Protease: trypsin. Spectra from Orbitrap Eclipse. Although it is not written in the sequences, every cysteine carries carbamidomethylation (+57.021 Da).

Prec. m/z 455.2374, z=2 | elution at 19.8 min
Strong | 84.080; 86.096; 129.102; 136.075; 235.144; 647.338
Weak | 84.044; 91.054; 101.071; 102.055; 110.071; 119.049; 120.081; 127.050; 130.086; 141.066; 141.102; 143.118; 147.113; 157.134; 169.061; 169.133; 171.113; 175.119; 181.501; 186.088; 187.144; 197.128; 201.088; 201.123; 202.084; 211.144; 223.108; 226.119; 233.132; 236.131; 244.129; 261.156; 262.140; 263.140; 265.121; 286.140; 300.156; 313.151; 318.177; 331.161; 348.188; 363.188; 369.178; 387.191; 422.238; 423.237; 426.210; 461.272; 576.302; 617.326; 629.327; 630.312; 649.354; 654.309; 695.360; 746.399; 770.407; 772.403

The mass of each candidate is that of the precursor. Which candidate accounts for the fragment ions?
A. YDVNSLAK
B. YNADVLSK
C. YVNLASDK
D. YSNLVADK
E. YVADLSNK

E, namely YVADLSNK.

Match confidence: almost certain, 99%
Explained peaks: immonium K-NH3 = 84.080, immonium L/I = 86.096, y1-H2O = 129.102, y1-NH3 = 130.086, immonium Y = 136.075, int VA-CO = 143.118, y1 = 147.113, int VA = 171.113, int LS = 201.123, int SN = 202.084, a2 = 235.144, y2-NH3 = 244.129, y2 = 261.156, b2 = 263.140, int VAD = 286.140, int ADL = 300.156, y3-NH3 = 331.161, y3 = 348.188, int ADLS = 387.191, y4 = 461.272, y5 = 576.302, y6-H2O = 629.327, y6-NH3 = 630.312, y6 = 647.338, y7 = 746.399